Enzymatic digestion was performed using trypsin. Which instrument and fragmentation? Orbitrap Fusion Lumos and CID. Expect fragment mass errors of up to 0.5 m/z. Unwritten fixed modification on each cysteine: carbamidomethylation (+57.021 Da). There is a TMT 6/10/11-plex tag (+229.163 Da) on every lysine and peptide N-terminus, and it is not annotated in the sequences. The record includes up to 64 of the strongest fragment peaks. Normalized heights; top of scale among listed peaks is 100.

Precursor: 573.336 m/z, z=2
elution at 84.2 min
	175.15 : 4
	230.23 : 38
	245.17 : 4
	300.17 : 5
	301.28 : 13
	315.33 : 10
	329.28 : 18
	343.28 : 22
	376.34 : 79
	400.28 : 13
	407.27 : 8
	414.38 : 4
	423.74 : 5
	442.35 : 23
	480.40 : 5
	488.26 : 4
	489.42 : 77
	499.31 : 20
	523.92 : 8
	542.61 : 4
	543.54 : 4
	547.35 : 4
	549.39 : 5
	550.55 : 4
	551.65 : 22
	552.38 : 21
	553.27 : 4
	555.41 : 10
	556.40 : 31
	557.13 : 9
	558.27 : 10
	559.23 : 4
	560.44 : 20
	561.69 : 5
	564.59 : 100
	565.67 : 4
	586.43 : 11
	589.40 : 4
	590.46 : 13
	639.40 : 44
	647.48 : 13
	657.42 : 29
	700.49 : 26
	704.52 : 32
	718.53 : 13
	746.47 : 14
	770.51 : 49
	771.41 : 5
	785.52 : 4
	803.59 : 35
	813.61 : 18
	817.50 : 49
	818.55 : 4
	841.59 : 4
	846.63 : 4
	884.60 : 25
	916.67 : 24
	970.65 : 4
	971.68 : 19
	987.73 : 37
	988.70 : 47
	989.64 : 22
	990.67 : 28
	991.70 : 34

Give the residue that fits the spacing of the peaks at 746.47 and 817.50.
For a gap of 71.03, the match is alanine (A), with residue mass 71.04.

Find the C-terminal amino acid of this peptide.
Arginine [R].

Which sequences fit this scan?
{"VAWNLASR": "99%"}

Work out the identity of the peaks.
175.15 y1; 245.17 y2-17; 301.28 a1; 315.33 y3-18; 329.28 b1; 400.28 b2; 558.27 a3; 560.44 y5; 564.59 precursor-18(2+); 586.43 b3; 700.49 b4; 746.47 y6; 785.52 a5; 813.61 b5; 817.50 y7; 818.55 y7 isotope; 884.60 b6; 971.68 b7

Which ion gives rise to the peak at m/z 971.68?
The identity of the m/z 971.68 peak is b7: the first 7 residues (VAWNLAS), charge 1+.

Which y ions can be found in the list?
y1, y5, y6 and y7.

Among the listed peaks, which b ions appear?
b1, b2, b3, b4, b5, b6 and b7.

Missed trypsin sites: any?
Zero.